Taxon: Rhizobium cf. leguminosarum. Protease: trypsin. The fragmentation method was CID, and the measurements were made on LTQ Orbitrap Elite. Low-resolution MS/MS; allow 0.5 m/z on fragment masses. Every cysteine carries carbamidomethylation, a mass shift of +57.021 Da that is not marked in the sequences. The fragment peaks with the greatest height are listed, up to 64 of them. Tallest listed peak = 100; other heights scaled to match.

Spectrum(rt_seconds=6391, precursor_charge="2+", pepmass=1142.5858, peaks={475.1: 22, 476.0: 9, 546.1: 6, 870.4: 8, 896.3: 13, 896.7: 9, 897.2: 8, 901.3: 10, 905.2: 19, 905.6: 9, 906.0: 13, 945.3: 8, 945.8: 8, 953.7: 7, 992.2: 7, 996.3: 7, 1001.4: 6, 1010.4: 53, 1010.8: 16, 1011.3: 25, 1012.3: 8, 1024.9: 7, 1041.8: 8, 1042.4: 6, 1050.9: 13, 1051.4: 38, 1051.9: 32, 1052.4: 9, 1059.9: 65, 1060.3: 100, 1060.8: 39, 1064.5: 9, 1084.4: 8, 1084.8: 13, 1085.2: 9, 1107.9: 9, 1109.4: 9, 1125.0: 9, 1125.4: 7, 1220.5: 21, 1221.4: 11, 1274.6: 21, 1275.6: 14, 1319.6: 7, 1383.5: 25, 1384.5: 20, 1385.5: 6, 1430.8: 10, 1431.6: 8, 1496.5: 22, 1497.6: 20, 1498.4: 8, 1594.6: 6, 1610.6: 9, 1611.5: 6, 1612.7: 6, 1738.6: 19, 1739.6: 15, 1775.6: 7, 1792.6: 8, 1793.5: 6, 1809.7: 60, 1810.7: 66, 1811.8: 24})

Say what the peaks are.
475.1 y4
546.1 y5 +A
901.3 y8 +LNQ
1064.5 y9 +Y
1274.6 y11 +PL
1430.8 y12 +R
1010.4 b8
1220.5 b10 +PL
1383.5 b11 +Y
1496.5 b12 +L
1610.6 b13 +N
1738.6 b14 +Q
1809.7 b15 +A
1060.3 b18++ +PLV
992.2 b8-H2O
1792.6 b15-NH3
476.0 y4 iso1
1221.4 b10 iso1
1275.6 y11 iso1
1384.5 b11 iso1
1431.6 y12 iso1
1497.6 b12 iso1
1611.5 b13 iso1
1739.6 b14 iso1
1793.5 b15-NH3 iso1
1810.7 b15 iso1

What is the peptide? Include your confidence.
1. ETMTEVYRPLYLNQAPLVF (99%)

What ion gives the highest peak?
m/z: 1060.3 | Ion: b18++ | Description: the first 18 residues (ETMTEVYRPLYLNQAPLV), charge 2+

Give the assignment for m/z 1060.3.
m/z 1060.3 is due to b18++, that is, the first 18 residues (ETMTEVYRPLYLNQAPLV), charge 2+.